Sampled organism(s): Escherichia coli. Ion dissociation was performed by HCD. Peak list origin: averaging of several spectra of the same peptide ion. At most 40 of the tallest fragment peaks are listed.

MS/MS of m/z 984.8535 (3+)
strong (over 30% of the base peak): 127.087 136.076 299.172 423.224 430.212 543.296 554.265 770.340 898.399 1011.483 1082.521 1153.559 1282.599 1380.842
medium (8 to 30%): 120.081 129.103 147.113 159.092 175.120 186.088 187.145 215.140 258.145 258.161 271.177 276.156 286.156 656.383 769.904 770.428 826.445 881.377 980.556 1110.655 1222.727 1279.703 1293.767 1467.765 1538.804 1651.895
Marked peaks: 120.081 -> Imm-F, 129.103 -> y1-H2O, 136.076 -> Imm-Y, 147.113 -> y1, 186.088 -> b2, 187.145 -> internal TI-CO, 215.140 -> internal TI, 258.145 -> y2-H2O, 271.177 -> a3, 276.156 -> y2, 299.172 -> b3, 423.224 -> y3, 430.212 -> b4, 543.296 -> b5, 554.265 -> y4, 656.383 -> b6, 770.340 -> y6, 770.428 -> b14-H2O²⁺, 881.377 -> y7-NH3, 898.399 -> y7, 1011.483 -> y8, 1082.521 -> y9, 1153.559 -> y10, 1222.727 -> b11, 1282.599 -> y11, 1293.767 -> b12
Candidate: NALMLIDKPLLAYTIEAALQSEMFEK
Conf.: very high
PTMs: none
Formula: C134H218N30O40S2
Theoretical neutral mass: 2951.5388 Da
Residues the ladder does not order: N1-A2, D7-L11, Y13-I15, S21-E22